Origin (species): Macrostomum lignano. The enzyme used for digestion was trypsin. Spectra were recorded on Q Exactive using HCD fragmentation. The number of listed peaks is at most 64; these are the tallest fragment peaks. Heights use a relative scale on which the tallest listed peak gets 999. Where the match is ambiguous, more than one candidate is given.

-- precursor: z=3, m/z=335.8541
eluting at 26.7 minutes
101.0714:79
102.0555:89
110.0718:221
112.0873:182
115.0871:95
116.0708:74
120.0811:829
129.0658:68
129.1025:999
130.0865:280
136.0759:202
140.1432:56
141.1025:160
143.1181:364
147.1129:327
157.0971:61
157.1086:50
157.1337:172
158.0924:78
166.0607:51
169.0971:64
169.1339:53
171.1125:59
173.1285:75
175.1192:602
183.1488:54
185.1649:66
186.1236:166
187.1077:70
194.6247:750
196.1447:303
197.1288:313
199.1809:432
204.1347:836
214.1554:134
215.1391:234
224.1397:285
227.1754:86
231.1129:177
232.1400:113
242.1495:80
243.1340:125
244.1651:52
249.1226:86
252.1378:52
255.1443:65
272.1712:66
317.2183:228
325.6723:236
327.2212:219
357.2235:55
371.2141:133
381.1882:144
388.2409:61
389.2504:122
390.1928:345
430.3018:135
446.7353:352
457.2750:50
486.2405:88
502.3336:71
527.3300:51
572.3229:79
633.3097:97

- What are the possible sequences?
  ILEFDGRR (prob. 99%)

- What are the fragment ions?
  m/z 102.0555: E immonium
m/z 112.0873: R-NH3 immonium
m/z 120.0811: F immonium
m/z 157.1086: y1-H2O
m/z 158.0924: y1-NH3
m/z 175.1192: y1
m/z 194.6247: y3++
m/z 199.1809: a2
m/z 227.1754: b2
m/z 243.1340: y4-H2O++
m/z 252.1378: y4++
m/z 325.6723: y5++
m/z 371.2141: y3-NH3
m/z 381.1882: y6-H2O++
m/z 388.2409: y3
m/z 390.1928: y6++
m/z 446.7353: y7++
m/z 486.2405: y4-NH3
m/z 633.3097: y5-NH3

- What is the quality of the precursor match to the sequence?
  Referenced to the computed m/z of 335.8541, the error is +0.1 ppm.

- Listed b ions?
  b2.

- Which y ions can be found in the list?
  y1, y3, y4, y5, y6 and y7.

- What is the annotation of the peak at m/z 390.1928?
  Peak m/z 390.1928 -> y6++: the last 6 residues (EFDGRR), charge 2+.